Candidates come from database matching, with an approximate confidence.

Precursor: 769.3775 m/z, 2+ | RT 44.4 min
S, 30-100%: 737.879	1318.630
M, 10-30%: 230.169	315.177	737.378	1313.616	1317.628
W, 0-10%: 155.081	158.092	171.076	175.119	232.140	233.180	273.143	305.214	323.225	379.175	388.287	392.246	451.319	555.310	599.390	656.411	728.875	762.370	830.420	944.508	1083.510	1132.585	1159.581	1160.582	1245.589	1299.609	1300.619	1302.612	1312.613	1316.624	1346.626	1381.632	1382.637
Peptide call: [+304.2071]-SYSSTLTDM[+15.9949]GR - probable
Modifications: a TMTpro tag on the N-terminus and oxidation on M9; Monoisotopic mass: 1536.7415 Da; Matched intensity: 24%; Bonds covered: 6 of 10; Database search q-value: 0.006; Order not shown by the fragments: S3-T5, L6-D8
Fragment assignments: 315.177 y(3)-64 | 737.378 parent-64^2 | 175.119 y(1) | 830.420 b(5) | 305.214 intact tag | 379.175 y(3) | 232.140 y(2) | 1159.581 b(8) | 158.092 y(1)-17 | 392.246 b(1) | 555.310 b(2)

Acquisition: The sample is from Homo sapiens. The proteins were cleaved with trypsin. Fragment spectra were generated by HCD and measured on Orbitrap Exploris 480.